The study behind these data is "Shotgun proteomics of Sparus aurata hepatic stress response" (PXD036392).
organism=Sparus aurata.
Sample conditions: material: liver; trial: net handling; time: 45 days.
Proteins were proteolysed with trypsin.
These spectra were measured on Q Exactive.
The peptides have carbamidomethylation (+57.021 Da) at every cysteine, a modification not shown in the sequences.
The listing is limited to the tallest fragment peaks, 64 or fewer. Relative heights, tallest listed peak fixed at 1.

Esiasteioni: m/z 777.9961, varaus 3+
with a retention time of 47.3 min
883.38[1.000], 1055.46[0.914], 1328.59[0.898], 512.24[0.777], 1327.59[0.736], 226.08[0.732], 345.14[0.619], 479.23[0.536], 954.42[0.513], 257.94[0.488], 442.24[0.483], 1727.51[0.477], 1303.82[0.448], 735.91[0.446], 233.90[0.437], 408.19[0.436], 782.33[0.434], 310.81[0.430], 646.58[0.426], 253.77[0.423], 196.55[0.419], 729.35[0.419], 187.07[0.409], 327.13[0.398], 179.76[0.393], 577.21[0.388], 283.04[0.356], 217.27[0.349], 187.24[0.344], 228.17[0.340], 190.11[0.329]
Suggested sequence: (ac)-SNTDEGSVATDSATATDSTACTK
Confidence: high
Mods: acetylation on the N-terminus; Elemental formula: C89H146N26O45S; Backbone bonds with an ion: 7 of 22; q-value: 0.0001; Taxon: Sparus aurata; Observed mass: 2330.966 Da
Ion assignments: 226.08 [b2-H2O]; 327.13 [b3-H2O]; 345.14 [b3]; 408.19 [y3]; 479.23 [y4]; 782.33 [y7]; 883.38 [y8]; 954.42 [y9]; 1055.46 [y10]